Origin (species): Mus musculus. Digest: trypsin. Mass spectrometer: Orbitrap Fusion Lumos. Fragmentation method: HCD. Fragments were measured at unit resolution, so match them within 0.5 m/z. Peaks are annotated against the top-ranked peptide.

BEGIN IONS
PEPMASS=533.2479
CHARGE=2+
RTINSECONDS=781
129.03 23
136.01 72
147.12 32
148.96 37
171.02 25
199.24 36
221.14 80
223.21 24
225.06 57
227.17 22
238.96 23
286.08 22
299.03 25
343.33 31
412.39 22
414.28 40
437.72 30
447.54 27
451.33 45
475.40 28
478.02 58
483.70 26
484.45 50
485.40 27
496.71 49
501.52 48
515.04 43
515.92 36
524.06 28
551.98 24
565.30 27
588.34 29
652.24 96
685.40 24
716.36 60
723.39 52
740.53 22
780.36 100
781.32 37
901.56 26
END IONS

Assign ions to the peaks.
147.12: y1 +K | 565.30: y5 | 652.24: y6 +S | 723.39: y7 +A | 780.36: y8 +G | 447.54: y9(2+) +L | 286.08: b3 +GDL | 343.33: b4 +G | 414.28: b5 +A | 588.34: b7 +SS | 685.40: b8 +P | 524.06: p-H2O(2+) | 781.32: y8+i

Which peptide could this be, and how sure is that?
GDLGASSPSM(ox)K
Est. probability: 99%

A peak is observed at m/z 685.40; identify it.
You are looking at b8 at m/z 685.40, which corresponds to the first 8 residues (GDLGASSP), charge 1+.

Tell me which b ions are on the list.
b3, b4, b5, b7 and b8.